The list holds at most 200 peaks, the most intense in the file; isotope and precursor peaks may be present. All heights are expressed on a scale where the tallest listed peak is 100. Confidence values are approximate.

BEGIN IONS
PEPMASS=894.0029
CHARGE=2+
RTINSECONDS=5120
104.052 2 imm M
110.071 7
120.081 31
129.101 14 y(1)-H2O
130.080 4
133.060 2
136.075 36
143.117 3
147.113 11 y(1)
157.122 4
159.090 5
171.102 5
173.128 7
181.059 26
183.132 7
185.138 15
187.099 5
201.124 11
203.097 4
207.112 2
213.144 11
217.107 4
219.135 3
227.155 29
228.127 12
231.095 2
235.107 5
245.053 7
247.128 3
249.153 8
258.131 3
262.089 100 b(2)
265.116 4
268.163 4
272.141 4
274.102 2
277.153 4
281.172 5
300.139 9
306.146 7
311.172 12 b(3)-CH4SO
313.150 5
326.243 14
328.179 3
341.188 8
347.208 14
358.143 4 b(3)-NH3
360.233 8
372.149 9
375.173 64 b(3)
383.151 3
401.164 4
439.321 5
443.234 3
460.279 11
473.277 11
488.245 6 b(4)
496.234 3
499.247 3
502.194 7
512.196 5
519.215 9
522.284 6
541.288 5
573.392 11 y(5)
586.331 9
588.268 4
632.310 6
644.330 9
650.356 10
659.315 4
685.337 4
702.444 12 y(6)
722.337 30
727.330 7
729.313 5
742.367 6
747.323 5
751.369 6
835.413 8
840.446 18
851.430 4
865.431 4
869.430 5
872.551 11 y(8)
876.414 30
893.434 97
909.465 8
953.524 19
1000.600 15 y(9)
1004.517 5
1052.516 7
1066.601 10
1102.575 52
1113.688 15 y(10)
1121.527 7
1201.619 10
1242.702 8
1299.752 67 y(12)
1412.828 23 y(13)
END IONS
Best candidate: NM[+15.9949]LIGELQAVELLLSK
Probability correct: 99%
Share of listed intensity explained: 31%; Cleavages seen: 9 of 15; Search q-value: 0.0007; Precursor neutral mass: 1785.991 Da; Stretches of unproven order: N1-M2, G5-E6, A9-V10, L12-S15

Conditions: Protease used: trypsin.